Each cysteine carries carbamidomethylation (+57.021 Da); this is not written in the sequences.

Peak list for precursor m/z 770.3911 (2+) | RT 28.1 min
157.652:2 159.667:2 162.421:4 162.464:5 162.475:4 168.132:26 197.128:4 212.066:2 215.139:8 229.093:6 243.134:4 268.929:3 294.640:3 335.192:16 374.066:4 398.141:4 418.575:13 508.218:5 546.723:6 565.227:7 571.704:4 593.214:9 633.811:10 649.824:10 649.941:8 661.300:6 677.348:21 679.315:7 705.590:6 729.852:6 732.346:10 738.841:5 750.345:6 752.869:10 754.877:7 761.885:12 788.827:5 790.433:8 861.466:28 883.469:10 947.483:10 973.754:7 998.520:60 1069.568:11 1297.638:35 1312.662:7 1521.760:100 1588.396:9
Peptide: EINNAHAILNDSTK, 99%
Mods: none | Error: -0.8 ppm | Matched intensity: 43% | Cleavages seen: 7 of 13 | From protein: DnaJ homolog subfamily C member 5 (LOC113076448, A0A6P6N773)
What each peak is: 335.19 [y3 +STK] | 677.35 [y6 +LND] | 790.43 [y7 +I] | 861.47 [y8 +A] | 998.52 [y9 +H] | 1069.57 [y10 +A] | 1297.64 [y12 +NN] | 243.13 [b2 +EI] | 679.32 [b6] | 750.35 [b7 +A] | 661.30 [b6-18] | 732.35 [b7-18] | 215.14 [a2] | 761.89 [precursor-17^2+] | 229.09 [internal NN]

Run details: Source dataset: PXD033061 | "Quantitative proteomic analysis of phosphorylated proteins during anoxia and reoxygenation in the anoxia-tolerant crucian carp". Organism: Carassius carassius. The protease here was trypsin. Instrument used: Q Exactive.